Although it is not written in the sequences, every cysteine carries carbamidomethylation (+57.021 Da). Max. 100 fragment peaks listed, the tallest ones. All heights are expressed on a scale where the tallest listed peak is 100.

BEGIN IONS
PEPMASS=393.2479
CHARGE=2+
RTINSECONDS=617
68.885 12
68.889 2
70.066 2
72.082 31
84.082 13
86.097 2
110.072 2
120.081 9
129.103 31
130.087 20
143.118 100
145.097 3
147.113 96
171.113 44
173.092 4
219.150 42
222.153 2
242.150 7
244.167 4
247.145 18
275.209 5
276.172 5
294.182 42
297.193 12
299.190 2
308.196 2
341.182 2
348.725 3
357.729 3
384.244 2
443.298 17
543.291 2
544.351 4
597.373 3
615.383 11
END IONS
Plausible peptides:
1. AVATPAKK (99%)
Mods: none | Chemical formula: C35H64N10O10 | Protein match: Nucleolin (Ncl, P09405) | Protein's organism: Mus musculus | Measured neutral mass: 784.481 Da
Ion assignments:
imm. P 70.066
imm. V 72.082
imm. K-NH3 84.082
y1-H2O 129.103
y1-NH3 130.087
a2 143.118
int AT-CO 145.097
y1 147.113
b2 171.113
int AT 173.092
y4 2+ 222.153
b3 242.150
y2 275.209
int PAK 297.193
y6-H2O 2+ 299.190
y6 2+ 308.196
int ATPA 341.182
y7-H2O 2+ 348.725
y7 2+ 357.729
prec-H2O 2+ 384.244
y4 443.298
y5 544.351
y6-H2O 597.373
y6 615.383

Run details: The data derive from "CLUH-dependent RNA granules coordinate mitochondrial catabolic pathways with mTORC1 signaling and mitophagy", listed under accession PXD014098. Sample from Mus musculus. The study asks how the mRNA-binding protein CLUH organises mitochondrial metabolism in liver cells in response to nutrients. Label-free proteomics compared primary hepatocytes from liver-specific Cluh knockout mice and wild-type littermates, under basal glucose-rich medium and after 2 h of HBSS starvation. Digestion of the proteins employed trypsin. Setup: Q Exactive, HCD.